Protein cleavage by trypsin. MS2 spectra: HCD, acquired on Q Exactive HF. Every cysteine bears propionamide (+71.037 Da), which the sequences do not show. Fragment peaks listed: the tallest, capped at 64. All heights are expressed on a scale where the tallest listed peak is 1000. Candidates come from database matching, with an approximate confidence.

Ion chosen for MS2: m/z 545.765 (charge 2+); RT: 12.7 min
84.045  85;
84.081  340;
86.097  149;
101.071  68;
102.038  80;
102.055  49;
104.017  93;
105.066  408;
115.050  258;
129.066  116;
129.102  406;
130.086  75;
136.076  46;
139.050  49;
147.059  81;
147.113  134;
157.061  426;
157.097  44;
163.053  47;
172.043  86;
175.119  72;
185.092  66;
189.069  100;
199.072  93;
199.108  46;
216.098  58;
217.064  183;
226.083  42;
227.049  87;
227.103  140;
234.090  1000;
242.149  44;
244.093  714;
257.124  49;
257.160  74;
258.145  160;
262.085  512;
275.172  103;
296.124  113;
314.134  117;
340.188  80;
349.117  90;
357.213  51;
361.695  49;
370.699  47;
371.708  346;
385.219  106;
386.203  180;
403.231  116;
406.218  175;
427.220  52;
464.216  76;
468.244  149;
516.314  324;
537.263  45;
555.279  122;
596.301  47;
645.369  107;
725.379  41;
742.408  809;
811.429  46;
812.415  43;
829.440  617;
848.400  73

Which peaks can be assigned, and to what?
y1 +K = 147.113, y2 +Q = 275.172, y3 +Q = 403.231, y4 +L = 516.314, y6 +PE = 742.408, y6^2+ = 371.708, y7 +S = 829.440, b2 +SC = 262.085, b3 +S = 349.117, y1-18 = 129.102, y1-17 = 130.086, y2-18 = 257.160, y2-17 = 258.145, y3-18 = 385.219, y3-17 = 386.203, y6-17 = 725.379, y7-18 = 811.429, y7-17 = 812.415, y7-18^2+ = 406.218, a2 = 234.090, int SP-28 = 157.097, int SP = 185.092, int PE-28 = 199.108, int PE = 227.103, int LQ = 242.149, int QQ = 257.124, int SPE-18 = 296.124, int SPE = 314.134, int PEL = 340.188, int SPEL = 427.220, int PELQ = 468.244, int PELQQ = 596.301, immonium E-18 = 84.045, immonium K-17 = 84.081, immonium L/I = 86.097, immonium Q = 101.071, immonium E = 102.055

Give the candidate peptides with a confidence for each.
1) SCSPELQQK	0.99

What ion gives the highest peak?
The signal at m/z 234.090 is annotated a2: the first 2 residues (SC), charge 1+, minus CO.